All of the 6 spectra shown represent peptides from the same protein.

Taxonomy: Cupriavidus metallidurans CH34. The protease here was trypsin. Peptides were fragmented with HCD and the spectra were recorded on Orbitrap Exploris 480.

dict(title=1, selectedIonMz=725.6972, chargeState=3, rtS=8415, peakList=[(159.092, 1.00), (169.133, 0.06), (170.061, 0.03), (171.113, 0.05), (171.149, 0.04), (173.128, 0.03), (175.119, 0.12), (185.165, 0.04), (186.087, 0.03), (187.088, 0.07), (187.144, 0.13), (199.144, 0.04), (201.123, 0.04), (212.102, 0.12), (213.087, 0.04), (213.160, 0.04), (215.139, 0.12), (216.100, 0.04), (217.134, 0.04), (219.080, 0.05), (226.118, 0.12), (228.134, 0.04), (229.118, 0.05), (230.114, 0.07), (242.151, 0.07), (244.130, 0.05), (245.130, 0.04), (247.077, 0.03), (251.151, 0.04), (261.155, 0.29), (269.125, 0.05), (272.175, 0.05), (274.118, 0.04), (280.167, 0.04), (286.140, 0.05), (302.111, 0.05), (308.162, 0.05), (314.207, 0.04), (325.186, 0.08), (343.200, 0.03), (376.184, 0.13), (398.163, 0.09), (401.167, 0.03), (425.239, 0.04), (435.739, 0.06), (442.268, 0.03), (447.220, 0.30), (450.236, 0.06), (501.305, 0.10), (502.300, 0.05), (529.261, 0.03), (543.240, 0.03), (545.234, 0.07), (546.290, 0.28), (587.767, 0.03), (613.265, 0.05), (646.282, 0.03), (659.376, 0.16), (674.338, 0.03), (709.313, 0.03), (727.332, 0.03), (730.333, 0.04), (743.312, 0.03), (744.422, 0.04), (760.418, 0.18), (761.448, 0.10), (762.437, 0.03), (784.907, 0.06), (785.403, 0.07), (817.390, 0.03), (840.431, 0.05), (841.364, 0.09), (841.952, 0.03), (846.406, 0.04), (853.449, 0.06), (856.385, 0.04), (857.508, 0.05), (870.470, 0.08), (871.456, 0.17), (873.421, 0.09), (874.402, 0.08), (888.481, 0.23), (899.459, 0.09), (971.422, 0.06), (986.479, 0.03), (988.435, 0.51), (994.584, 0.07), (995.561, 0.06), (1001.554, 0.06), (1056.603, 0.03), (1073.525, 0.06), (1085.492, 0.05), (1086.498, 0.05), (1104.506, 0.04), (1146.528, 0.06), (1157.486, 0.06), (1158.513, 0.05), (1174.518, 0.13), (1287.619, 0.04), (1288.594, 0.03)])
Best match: FPGNETNLDWIQTIVADNK, 99%
Annotated peaks:
- W immonium, 159.092
- b9, 988.435
- y4, 447.220
- y2, 261.155
- y5, 546.290
- y8, 888.481
- y7, 760.418
- y8-NH3, 871.456
- y6, 659.376
- y3, 376.184
- b10, 1174.518
- int. TI-CO, 187.144
- int. TI, 215.139
- int. QT-H2O, 212.102
- b8, 873.421
- y8-H2O, 870.470
- int. IQT-H2O, 325.186
- int. QT, 230.114
- int. IQ, 242.151
- b5, 545.234
- b10-NH3, 1157.486
- y9, 1001.554
- b9-NH3, 971.422
- a10, 1146.528
- y8-H2O²⁺, 435.739
- int. PGN, 269.125
- y2-NH3, 244.130
- int. LD, 229.118
- int. VAD, 286.140
- int. DW, 302.111
- int. VA, 171.113
- int. DW-CO, 274.118
- int. IV-CO, 185.165
- b11, 1287.619
- b2, 245.130
- int. LD-CO, 201.123
- b8-NH3, 856.385
- int. NL, 228.134
- int. TIV, 314.207
- int. IV, 213.160
- int. TN, 216.100
- a2, 217.134
- y5-NH3, 529.261
- int. IQT, 343.200
- b7-NH3, 743.312
- int. QTIV, 442.268
- b6, 646.282

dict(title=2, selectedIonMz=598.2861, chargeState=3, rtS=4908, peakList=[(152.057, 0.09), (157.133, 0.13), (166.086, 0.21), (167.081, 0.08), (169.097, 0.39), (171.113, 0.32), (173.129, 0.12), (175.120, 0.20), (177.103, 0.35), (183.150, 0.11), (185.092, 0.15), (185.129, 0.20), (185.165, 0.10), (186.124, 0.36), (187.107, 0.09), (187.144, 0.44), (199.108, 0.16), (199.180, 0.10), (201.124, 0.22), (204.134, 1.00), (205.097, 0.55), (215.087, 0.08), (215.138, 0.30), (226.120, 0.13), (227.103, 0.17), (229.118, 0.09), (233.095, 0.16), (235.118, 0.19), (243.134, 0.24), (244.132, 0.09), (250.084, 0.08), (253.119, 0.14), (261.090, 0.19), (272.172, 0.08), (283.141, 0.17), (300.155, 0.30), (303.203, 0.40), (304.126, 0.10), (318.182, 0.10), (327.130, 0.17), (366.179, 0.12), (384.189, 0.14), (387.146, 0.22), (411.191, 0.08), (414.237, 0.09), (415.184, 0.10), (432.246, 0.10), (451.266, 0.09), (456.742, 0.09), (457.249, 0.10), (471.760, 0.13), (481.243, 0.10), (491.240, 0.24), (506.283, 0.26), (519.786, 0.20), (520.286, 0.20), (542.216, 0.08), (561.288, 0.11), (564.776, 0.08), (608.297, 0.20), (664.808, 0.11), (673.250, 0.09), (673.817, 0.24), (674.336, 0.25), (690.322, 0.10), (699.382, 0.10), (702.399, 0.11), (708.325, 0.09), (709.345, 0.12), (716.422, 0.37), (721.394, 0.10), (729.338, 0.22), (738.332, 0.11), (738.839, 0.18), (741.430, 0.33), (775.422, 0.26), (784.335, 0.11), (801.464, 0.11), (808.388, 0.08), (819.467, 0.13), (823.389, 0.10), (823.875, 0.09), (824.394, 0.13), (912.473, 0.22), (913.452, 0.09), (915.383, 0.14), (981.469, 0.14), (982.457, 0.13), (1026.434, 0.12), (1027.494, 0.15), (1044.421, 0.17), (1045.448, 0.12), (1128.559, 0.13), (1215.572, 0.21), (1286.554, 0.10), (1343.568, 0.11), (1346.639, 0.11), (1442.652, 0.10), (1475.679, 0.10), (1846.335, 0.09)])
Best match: FGIEMSTDHTLEEVGK, 99%
Annotated peaks:
- y2, 204.134
- b2, 205.097
- y3, 303.203
- y2-H2O, 186.124
- a2, 177.103
- int. GIE, 300.155
- y7, 775.422
- y12²⁺, 673.817
- y13-H2O²⁺, 729.338
- y8, 912.473
- y11, 1215.572
- y11²⁺, 608.297
- y13²⁺ iso1, 738.839
- y9, 1027.494
- y10, 1128.559
- y12, 1346.639
- y12-H2O²⁺, 664.808
- y13²⁺, 738.332
- y5, 561.288
- y15²⁺, 823.389
- b3, 318.182
- int. HTLE, 481.243
- y4, 432.246
- y13, 1475.679
- int. EEVG, 415.184
- b15²⁺, 823.875
- y2-NH3, 187.107
- y4-H2O, 414.237
- y8²⁺, 456.742
- y10²⁺, 564.776
Likely interfering peptide: ILSHPATVVGSDGLPNDPLPHPR, 4+, precursor 598.07. Ions: y1 175.120, y2 272.172, b4 451.266, y4 506.283, y6 716.422, b8 819.467

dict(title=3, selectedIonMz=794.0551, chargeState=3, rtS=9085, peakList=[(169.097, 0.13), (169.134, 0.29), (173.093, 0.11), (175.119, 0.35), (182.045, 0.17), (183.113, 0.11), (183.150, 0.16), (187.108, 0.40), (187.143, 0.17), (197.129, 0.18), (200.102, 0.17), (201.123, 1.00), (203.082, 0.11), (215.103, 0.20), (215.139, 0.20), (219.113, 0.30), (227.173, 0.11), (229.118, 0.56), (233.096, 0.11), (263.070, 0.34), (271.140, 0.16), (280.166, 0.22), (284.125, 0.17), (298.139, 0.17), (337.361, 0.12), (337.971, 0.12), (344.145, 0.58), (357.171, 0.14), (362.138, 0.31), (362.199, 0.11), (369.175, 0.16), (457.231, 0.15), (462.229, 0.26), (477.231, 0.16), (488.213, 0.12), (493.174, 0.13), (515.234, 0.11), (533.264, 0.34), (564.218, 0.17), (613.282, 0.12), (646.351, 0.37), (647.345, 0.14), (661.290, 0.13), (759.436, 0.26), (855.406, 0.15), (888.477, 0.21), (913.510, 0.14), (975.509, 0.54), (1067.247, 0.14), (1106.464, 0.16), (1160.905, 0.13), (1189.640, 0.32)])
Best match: DM[Oxidation]VMAISAC[Carbamidomethyl]PVTISEILASAER, 98%
Annotated peaks:
- y9, 975.509
- y6, 646.351
- y1, 175.119
- y5, 533.264
- b2, 263.070
- y11, 1189.640
- b3, 362.138
- y7, 759.436
- y4, 462.229
- y8, 888.477
- b5, 564.218
- b3-CH4SO, 298.139
- b4, 493.174

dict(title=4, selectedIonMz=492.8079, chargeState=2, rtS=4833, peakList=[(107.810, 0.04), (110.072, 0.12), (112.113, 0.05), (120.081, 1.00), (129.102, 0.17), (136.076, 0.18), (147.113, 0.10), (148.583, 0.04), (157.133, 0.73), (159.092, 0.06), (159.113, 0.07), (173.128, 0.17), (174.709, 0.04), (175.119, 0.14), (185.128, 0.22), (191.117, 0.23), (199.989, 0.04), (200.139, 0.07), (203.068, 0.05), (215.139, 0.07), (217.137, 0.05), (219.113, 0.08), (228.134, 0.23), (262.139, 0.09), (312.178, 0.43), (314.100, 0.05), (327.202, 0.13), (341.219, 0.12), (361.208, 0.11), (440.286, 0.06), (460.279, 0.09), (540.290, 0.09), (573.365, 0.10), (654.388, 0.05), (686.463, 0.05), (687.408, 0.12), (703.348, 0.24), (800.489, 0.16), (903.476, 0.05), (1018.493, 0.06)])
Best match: AILNIVVDK, 99%
Annotated peaks:
- a2, 157.133
- b2, 185.128
- y1-H2O, 129.102
- y7, 800.489
- int. NIV, 327.202
- y6, 687.408
- int. ILN, 341.219
- y3, 361.208
- y1, 147.113
- y5, 573.365
- y2, 262.139
- y4, 460.279
- int. LNIV, 440.286

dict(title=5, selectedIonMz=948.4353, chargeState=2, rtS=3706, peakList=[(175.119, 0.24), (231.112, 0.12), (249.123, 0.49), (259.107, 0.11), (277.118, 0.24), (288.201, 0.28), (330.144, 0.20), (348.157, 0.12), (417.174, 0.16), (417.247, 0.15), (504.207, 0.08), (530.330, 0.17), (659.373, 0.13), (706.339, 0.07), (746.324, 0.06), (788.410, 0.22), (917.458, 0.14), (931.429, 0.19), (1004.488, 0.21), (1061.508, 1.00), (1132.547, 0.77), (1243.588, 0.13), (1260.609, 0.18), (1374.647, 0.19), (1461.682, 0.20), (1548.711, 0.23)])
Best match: EFASSNQAGSEEELEIR, 99%
Annotated peaks:
- y9, 1061.508
- y10, 1132.547
- a2, 249.123
- y2, 288.201
- y1, 175.119
- b2, 277.118
- y14, 1548.711
- y6, 788.410
- y8, 1004.488
- b3-H2O, 330.144
- y13, 1461.682
- y12, 1374.647
- y11, 1260.609
- y4, 530.330
- b4-H2O, 417.174
- y3, 417.247
- y7, 917.458
- y5, 659.373
- y11-NH3, 1243.588
- b3, 348.157
- b2-H2O, 259.107
- b5-H2O, 504.207

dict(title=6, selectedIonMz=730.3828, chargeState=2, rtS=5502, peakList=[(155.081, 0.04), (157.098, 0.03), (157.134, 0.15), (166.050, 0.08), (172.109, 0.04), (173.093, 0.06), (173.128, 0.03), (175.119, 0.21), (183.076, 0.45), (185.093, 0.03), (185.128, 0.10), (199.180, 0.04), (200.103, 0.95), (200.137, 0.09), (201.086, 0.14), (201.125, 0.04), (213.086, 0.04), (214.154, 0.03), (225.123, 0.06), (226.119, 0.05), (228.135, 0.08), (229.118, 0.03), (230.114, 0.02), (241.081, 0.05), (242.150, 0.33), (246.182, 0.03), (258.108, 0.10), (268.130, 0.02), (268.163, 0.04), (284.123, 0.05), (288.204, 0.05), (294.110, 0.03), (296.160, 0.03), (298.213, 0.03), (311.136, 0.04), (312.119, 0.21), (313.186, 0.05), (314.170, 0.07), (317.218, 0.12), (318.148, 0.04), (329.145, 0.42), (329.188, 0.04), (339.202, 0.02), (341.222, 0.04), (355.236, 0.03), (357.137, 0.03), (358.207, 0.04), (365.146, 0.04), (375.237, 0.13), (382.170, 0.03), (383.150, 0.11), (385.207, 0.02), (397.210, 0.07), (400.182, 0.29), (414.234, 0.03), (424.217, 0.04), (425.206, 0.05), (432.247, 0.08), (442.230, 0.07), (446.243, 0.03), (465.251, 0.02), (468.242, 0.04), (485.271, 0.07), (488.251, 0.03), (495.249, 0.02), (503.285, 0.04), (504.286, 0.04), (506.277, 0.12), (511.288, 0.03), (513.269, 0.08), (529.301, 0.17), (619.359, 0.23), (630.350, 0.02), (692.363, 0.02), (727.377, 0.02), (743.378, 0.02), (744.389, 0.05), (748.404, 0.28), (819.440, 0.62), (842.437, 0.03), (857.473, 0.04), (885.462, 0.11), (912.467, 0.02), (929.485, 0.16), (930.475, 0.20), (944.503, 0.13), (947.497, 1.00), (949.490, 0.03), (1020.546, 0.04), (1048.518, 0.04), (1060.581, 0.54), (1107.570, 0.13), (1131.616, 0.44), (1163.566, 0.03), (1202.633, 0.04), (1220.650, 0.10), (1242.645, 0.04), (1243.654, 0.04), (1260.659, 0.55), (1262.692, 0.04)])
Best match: AQEAIQAELMSIR, 99%
Annotated peaks:
- y8, 947.497
- b2, 200.103
- y7, 819.440
- y11, 1260.659
- y9, 1060.581
- b2-NH3, 183.076
- y10, 1131.616
- b3, 329.145
- int. IQ, 242.150
- b4, 400.182
- y6, 748.404
- y5, 619.359
- y1, 175.119
- b3-NH3, 312.119
- y8-NH3, 930.475
- y8-H2O, 929.485
- int. AI-CO, 157.134
- int. EA, 201.086
- y3, 375.237
- y4, 506.277
- int. AI, 185.128
- int. QE, 258.108
- b5, 513.269
- int. EAI, 314.170
- a5, 485.271
- int. QEAI, 442.230
- int. EA-CO, 173.093
- y2, 288.204
- int. AIQ, 313.186
- y3-NH3, 358.207
- b3-H2O, 311.136
- y11-H2O iso1, 1243.654
- y11-H2O, 1242.645
- int. SI, 201.125
- a2, 172.109
- int. SI-CO, 173.128
- int. IQ-CO, 214.154
- b4-H2O, 382.170
- int. EAI-H2O, 296.160
- y8-H2O²⁺, 465.251
- int. QE-CO, 230.114

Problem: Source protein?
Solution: RNA polymerase sigma factor RpoD (rpoD1, Q1LK43).

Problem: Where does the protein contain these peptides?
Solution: EFASSNQAGSEEELEIR (220-236), DMVMAISACPVTISEILASAER (364-385), AQEAIQAELMSIR (489-501), AILNIVVDK (527-535), FPGNETNLDWIQTIVADNK (547-565), FGIEMSTDHTLEEVGK (804-819).

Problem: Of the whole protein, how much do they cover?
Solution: 96 of 855 residues, which is 11%.